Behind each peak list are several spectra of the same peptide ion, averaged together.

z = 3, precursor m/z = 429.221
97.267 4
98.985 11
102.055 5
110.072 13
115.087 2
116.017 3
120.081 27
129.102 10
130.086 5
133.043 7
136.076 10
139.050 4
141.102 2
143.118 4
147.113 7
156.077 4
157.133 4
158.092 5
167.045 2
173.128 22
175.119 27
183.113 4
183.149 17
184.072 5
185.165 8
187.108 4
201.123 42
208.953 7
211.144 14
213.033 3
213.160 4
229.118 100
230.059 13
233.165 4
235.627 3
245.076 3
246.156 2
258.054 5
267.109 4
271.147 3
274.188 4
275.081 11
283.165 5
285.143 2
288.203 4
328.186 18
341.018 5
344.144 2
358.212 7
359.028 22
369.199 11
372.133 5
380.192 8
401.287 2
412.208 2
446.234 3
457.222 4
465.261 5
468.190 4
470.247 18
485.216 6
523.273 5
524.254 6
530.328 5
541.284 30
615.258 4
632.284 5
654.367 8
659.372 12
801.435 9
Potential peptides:
* C(cam)NPLFIATGHR [0.99]
Elemental formula: C56H88N18O15S | Calculated monoisotopic mass: 1284.6397 Da | Matched intensity: 34% | Cleavages seen: 8 of 10 | Source protein: Endonuclease V (nfi, P68739) | Species: Escherichia coli | Order not shown by the fragments: C1-N2, G9-H10
Annotated peaks: immonium H (110.072) | immonium F (120.081) | a1 (133.043) | y1-NH3 (158.092) | y1 (175.119) | y4++ (235.627) | b2-NH3 (258.054) | y5++ (271.147) | b2 (275.081) | int PLF (358.212) | y3 (369.199) | b3 (372.133) | a4 (457.222) | b4-NH3 (468.190) | y4 (470.247) | b4 (485.216) | y5-H2O (523.273) | y5-NH3 (524.254) | y5 (541.284) | b5-NH3 (615.258) | b5 (632.284) | y6 (654.367) | y7 (801.435)

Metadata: Species of origin: Escherichia coli. Peptides were fragmented with HCD.